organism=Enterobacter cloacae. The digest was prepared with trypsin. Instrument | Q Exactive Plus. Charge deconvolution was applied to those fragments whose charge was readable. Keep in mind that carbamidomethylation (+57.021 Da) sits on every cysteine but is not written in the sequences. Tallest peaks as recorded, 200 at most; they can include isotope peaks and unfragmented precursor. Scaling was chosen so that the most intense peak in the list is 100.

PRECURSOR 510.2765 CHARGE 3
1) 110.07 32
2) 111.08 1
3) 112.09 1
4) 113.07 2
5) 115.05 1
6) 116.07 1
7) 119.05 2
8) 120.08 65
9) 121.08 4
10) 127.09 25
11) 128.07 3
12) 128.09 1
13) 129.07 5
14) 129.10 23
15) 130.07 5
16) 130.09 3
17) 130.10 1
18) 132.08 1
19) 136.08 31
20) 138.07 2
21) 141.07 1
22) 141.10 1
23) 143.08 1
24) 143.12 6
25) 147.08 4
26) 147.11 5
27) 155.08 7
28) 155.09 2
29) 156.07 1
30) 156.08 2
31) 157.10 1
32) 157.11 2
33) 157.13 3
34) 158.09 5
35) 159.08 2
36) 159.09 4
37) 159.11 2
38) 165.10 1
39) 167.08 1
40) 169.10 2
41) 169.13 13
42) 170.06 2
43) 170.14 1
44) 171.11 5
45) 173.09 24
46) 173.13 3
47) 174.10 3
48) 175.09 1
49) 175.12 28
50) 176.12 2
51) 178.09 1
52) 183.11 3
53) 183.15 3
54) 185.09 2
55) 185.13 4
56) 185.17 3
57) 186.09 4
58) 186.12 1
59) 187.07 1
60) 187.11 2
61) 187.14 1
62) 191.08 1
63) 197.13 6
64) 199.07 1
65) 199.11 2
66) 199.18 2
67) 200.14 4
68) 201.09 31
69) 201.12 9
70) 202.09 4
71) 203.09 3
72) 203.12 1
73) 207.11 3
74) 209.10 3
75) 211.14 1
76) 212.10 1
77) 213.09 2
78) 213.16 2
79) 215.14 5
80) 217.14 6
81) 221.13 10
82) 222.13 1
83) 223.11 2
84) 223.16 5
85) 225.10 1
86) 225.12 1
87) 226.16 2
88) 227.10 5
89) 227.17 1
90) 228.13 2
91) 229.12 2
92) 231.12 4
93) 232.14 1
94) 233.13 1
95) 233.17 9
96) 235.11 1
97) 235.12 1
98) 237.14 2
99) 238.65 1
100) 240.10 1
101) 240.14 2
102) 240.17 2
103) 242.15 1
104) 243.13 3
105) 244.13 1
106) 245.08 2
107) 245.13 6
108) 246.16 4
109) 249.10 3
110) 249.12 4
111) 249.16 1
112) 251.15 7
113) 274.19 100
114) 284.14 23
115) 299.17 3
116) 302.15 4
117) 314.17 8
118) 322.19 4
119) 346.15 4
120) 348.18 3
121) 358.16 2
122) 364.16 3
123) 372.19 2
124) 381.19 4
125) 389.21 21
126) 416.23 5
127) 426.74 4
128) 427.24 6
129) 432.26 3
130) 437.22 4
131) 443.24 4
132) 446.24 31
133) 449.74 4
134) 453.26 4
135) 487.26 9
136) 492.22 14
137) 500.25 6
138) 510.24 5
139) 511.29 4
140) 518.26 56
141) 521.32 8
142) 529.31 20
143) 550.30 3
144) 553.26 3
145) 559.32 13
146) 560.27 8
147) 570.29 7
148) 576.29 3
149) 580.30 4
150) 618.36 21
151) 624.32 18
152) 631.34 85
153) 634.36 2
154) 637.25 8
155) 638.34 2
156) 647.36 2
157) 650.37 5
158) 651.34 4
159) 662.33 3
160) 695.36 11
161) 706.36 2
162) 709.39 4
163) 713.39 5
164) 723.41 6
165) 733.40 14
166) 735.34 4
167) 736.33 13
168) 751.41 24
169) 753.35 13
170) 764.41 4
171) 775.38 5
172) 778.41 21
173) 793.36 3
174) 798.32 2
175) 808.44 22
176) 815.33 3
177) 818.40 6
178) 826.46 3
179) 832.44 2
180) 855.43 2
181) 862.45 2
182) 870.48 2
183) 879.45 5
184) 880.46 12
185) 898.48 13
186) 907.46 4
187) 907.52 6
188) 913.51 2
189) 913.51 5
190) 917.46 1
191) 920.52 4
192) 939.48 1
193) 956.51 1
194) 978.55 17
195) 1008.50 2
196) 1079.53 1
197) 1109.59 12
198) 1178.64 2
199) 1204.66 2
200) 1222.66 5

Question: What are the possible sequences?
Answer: AKHIAETFLEDVR (0.99)

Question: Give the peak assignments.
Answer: 110.07 = imm(H); 111.08 = imm(H) isotope; 112.09 = imm(R-NH3); 120.08 = imm(F); 121.08 = imm(F) isotope; 157.11 = y1-H2O; 157.13 = int IA-CO; 158.09 = y1-NH3; 173.09 = int AE-CO; 174.10 = int AE-CO isotope; 175.12 = y1; 176.12 = y1 isotope; 183.11 = b2-NH3; 185.13 = int IA; 200.14 = b2; 201.09 = int AE; 202.09 = int AE isotope; 215.14 = int LE-CO; 221.13 = int TF-CO; 222.13 = int TF-CO isotope; 223.16 = int HI-CO; 225.12 = int LE-H2O; 243.13 = int LE; 245.08 = int ED; 249.12 = int TF; 251.15 = int HI; 274.19 = y2; 314.17 = int IAE; 322.19 = int HIA; 358.16 = int LED; 389.21 = y3; 449.74 = b8++; 500.25 = y4-H2O; 518.26 = y4; 521.32 = b5; 631.34 = y5; 650.37 = b6; 723.41 = a7; 733.40 = b7-H2O; 751.41 = b7; 778.41 = y6; 870.48 = a8; 879.45 = y7; 880.46 = b8-H2O; 898.48 = b8; 1008.50 = y8

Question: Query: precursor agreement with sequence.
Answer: We calculate m/z 510.2755, so the error is +2.0 ppm.